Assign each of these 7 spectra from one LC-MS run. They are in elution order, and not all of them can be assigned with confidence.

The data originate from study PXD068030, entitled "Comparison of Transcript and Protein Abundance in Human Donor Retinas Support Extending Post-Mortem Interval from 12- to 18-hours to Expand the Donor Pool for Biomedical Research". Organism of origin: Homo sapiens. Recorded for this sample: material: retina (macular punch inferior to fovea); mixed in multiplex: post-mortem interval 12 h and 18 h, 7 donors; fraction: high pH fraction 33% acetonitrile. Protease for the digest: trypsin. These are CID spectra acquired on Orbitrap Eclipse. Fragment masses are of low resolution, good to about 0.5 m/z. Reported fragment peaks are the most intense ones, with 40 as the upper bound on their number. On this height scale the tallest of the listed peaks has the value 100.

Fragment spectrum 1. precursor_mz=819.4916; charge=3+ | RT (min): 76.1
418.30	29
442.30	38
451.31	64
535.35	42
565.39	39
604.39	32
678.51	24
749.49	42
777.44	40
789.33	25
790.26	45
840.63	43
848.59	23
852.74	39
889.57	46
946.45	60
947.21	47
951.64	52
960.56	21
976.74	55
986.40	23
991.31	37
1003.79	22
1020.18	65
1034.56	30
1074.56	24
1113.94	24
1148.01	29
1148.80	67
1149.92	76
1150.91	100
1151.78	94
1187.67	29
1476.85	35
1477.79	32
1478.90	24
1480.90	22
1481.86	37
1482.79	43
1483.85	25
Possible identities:
  [TMTpro]-LFPDTPLALDAN[Deamidated]K[TMTpro]K[TMTpro] (95%)
Cleavages seen: 8 of 13
Protein: Interleukin enhancer-binding factor 3 (ILF3, Q12906)
Location: 588-601
Fragment ions:
418.30	29	b1
442.30	38	y2++
451.31	64	y1
535.35	42	y4++
565.39	39	b2
604.39	32	unknown
678.51	24	unknown
749.49	42	unknown
777.44	40	b4
789.33	25	unknown
790.26	45	y9++
840.63	43	y10++
848.59	23	unknown
852.74	39	unknown
889.57	46	unknown
946.45	60	y12++
947.21	47	unknown
951.64	52	unknown
960.56	21	unknown
976.74	55	unknown
986.40	23	unknown
991.31	37	unknown
1003.79	22	b13++
1020.18	65	y13++
1034.56	30	unknown
1074.56	24	unknown
1113.94	24	unknown
1148.01	29	unknown
1148.80	67	unknown
1149.92	76	unknown
1150.91	100	unknown
1151.78	94	unknown
1187.67	29	unknown
1476.85	35	unknown
1477.79	32	unknown
1478.90	24	unknown
1480.90	22	unknown
1481.86	37	y8
1482.79	43	y8 iso1
1483.85	25	unknown

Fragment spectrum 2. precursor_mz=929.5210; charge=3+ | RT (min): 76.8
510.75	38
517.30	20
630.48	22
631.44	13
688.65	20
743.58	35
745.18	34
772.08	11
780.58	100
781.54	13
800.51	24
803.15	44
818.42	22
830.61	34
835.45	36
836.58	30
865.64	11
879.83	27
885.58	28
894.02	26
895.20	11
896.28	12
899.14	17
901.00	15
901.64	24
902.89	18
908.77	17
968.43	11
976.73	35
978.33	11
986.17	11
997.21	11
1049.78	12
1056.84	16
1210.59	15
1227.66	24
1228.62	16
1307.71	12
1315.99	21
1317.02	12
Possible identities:
  [TMTpro]-K[TMTpro]PADLQNLAPGTHPPFITFN (90%)
Cleavages seen: 6 of 19
Protein: Chloride intracellular channel protein 4 (CLIC4, Q9Y696)
Location: 62-81
Fragment ions:
510.75	38	b4++
517.30	20	unknown
630.48	22	unknown
631.44	13	unknown
688.65	20	b7++
743.58	35	unknown
745.18	34	b8++
772.08	11	unknown
780.58	100	b9++
781.54	13	unknown
800.51	24	unknown
803.15	44	b17+++
818.42	22	y7-NH3 or y15-H2O++
830.61	34	unknown
835.45	36	y7
836.58	30	unknown
865.64	11	unknown
879.83	27	unknown
885.58	28	unknown
894.02	26	unknown
895.20	11	unknown
896.28	12	unknown
899.14	17	b12-H2O++
901.00	15	unknown
901.64	24	unknown
902.89	18	unknown
908.77	17	unknown
968.43	11	unknown
976.73	35	b13++
978.33	11	unknown
986.17	11	unknown
997.21	11	unknown
1049.78	12	unknown
1056.84	16	unknown
1210.59	15	unknown
1227.66	24	y11
1228.62	16	y11 iso1
1307.71	12	unknown
1315.99	21	unknown
1317.02	12	unknown

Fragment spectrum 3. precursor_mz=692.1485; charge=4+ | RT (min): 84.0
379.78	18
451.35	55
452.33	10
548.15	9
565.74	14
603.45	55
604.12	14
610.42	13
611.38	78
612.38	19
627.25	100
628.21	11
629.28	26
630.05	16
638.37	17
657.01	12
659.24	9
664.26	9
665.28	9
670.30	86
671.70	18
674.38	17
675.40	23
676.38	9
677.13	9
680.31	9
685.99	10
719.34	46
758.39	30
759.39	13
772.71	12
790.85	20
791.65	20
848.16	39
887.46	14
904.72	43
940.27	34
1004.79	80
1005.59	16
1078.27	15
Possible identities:
  [TMTpro]-LDK[TMTpro]EYLPIGGLAEFC[Carbamidomethyl]K[TMTpro] (99%)
Cleavages seen: 9 of 15
Protein: Aspartate aminotransferase, mitochondrial (GOT2, P00505)
Location: 92-107
Fragment ions:
379.78	18	y3++
451.35	55	y1
452.33	10	y1 iso1
548.15	9	b4++
565.74	14	unknown
603.45	55	unknown
604.12	14	unknown
610.42	13	unknown
611.38	78	y2
612.38	19	y2 iso1
627.25	100	unknown
628.21	11	unknown
629.28	26	unknown
630.05	16	unknown
638.37	17	unknown
657.01	12	unknown
659.24	9	unknown
664.26	9	unknown
665.28	9	unknown
670.30	86	unknown
671.70	18	unknown
674.38	17	unknown
675.40	23	unknown
676.38	9	unknown
677.13	9	unknown
680.31	9	unknown
685.99	10	b6++
719.34	46	unknown
758.39	30	y3
759.39	13	y3 iso1
772.71	12	unknown
790.85	20	b8++
791.65	20	unknown
848.16	39	b10++
887.46	14	y4
904.72	43	b11++
940.27	34	b12++
1004.79	80	b13++
1005.59	16	unknown
1078.27	15	b14++

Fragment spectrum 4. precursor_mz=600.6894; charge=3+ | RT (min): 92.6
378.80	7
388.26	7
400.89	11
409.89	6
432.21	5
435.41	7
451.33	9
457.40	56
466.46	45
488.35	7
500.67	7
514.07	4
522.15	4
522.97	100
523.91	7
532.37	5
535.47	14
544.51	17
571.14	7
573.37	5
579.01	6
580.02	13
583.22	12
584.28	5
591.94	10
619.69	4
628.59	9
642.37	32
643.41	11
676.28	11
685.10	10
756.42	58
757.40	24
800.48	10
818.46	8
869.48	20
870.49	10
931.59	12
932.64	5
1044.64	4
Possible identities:
  [TMTpro]-ALLESLINPLQER (99%)
Cleavages seen: 7 of 12
Protein: Protein MTSS 2 (MTSS2, Q765P7)
Location: 98-110
Fragment ions:
378.80	7	y6++
388.26	7	unknown
400.89	11	unknown
409.89	6	unknown
432.21	5	y3
435.41	7	y7++
451.33	9	unknown
457.40	56	b6-H2O++
466.46	45	b6++
488.35	7	unknown
500.67	7	unknown
514.07	4	unknown
522.15	4	unknown
522.97	100	b7++
523.91	7	unknown
532.37	5	unknown
535.47	14	y9++
544.51	17	unknown
571.14	7	unknown
573.37	5	unknown
579.01	6	unknown
580.02	13	b8++
583.22	12	unknown
584.28	5	unknown
591.94	10	unknown
619.69	4	unknown
628.59	9	b9++
642.37	32	y5
643.41	11	y5 iso1
676.28	11	unknown
685.10	10	b10++
756.42	58	y6
757.40	24	y6 iso1
800.48	10	b5-H2O
818.46	8	b5
869.48	20	y7
870.49	10	y7 iso1
931.59	12	b6
932.64	5	b6 iso1
1044.64	4	b7

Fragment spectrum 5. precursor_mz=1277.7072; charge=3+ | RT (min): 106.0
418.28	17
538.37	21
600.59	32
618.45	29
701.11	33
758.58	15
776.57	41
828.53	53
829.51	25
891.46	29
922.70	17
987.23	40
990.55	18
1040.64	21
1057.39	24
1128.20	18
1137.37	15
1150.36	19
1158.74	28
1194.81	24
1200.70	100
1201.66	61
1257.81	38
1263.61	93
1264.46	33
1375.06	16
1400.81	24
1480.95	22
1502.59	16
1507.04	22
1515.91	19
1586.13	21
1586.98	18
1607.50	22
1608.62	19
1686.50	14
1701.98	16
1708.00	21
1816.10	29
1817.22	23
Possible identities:
  [TMTpro]-ISLPLPN[Deamidated]FSSLNLRETNLDSLPLVDTHSK[TMTpro] as its M+1 isotope (75%)
  [TMTpro]-ISLPLPNFSSLN[Deamidated]LRETNLDSLPLVDTHSK[TMTpro] as its M+1 isotope (5%)
  [TMTpro]-ISLPLPNFSSLNLRETN[Deamidated]LDSLPLVDTHSK[TMTpro] as its M+1 isotope (5%)
Protein: Vimentin (VIM, P08670)
Location: 411-439
Fragment ions (top candidate):
418.28	17	b1
538.37	21	y2
600.59	32	unknown
618.45	29	b3
701.11	33	y10++
758.58	15	y11++
776.57	41	y4
828.53	53	b5
829.51	25	b5 iso1
891.46	29	y5
922.70	17	y14++
987.23	40	y15++
990.55	18	y6
1040.64	21	b7
1057.39	24	unknown
1128.20	18	unknown
1137.37	15	unknown
1150.36	19	unknown
1158.74	28	unknown
1194.81	24	unknown
1200.70	100	y8
1201.66	61	y8 iso1
1257.81	38	b9-NH3
1263.61	93	unknown
1264.46	33	unknown
1375.06	16	unknown
1400.81	24	y10
1480.95	22	unknown
1502.59	16	unknown
1507.04	22	unknown
1515.91	19	y11
1586.13	21	unknown
1586.98	18	unknown
1607.50	22	unknown
1608.62	19	unknown
1686.50	14	unknown
1701.98	16	b13
1708.00	21	unknown
1816.10	29	unknown
1817.22	23	unknown

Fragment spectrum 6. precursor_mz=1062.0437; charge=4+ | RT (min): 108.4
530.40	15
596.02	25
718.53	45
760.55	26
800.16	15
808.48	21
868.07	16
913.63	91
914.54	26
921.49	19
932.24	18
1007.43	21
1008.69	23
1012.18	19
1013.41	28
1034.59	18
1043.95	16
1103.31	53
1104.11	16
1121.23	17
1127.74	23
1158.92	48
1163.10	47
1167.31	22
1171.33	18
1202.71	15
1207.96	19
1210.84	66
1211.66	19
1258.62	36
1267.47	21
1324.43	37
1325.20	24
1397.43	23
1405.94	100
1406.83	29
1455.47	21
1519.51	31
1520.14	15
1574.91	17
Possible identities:
  [TMTpro]-ALSTMISSIQVYNLSQNVQEDDLQHLQLFTEYGR (90%)
Cleavages seen: 13 of 33
Protein: Atlastin-1 (ATL1, Q8WXF7)
Location: 165-198
Fragment ions:
530.40	15	unknown
596.02	25	unknown
718.53	45	b11++
760.55	26	unknown
800.16	15	b12++
808.48	21	b5
868.07	16	y14++
913.63	91	b14++
914.54	26	unknown
921.49	19	b6
932.24	18	unknown
1007.43	21	unknown
1008.69	23	b7
1012.18	19	unknown
1013.41	28	y8 or y25+++
1034.59	18	unknown
1043.95	16	unknown
1103.31	53	y18++
1104.11	16	unknown
1121.23	17	unknown
1127.74	23	b18++
1158.92	48	unknown
1163.10	47	unknown
1167.31	22	y19++
1171.33	18	unknown
1202.71	15	unknown
1207.96	19	unknown
1210.84	66	y20++
1211.66	19	unknown
1258.62	36	unknown
1267.47	21	y21++
1324.43	37	y22++
1325.20	24	unknown
1397.43	23	unknown
1405.94	100	y23++
1406.83	29	unknown
1455.47	21	y24++
1519.51	31	y25++
1520.14	15	unknown
1574.91	17	unknown

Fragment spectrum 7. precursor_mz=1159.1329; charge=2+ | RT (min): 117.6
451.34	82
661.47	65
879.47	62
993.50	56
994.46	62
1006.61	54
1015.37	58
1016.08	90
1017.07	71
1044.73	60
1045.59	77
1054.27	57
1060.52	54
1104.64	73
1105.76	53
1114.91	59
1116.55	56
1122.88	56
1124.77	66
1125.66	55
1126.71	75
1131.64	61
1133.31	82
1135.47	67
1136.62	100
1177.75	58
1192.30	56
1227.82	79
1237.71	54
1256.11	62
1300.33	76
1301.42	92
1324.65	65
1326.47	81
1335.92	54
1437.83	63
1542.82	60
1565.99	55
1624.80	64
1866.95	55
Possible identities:
  [TMTpro]-DAVALC[Carbamidomethyl]ELFNWLEK[TMTpro] as its M+1 isotope (55%)
  something unlisted (45%)
Fragment ions:
451.34	82	y1
661.47	65	b4
879.47	62	y4
993.50	56	y5
994.46	62	unknown
1006.61	54	unknown
1015.37	58	unknown
1016.08	90	unknown
1017.07	71	unknown
1044.73	60	unknown
1045.59	77	b7-H2O
1054.27	57	unknown
1060.52	54	unknown
1104.64	73	unknown
1105.76	53	unknown
1114.91	59	unknown
1116.55	56	unknown
1122.88	56	unknown
1124.77	66	unknown
1125.66	55	unknown
1126.71	75	unknown
1131.64	61	unknown
1133.31	82	unknown
1135.47	67	unknown
1136.62	100	unknown
1177.75	58	unknown
1192.30	56	unknown
1227.82	79	unknown
1237.71	54	unknown
1256.11	62	unknown
1300.33	76	unknown
1301.42	92	unknown
1324.65	65	unknown
1326.47	81	unknown
1335.92	54	unknown
1437.83	63	b10
1542.82	60	y9
1565.99	55	unknown
1624.80	64	unknown
1866.95	55	unknown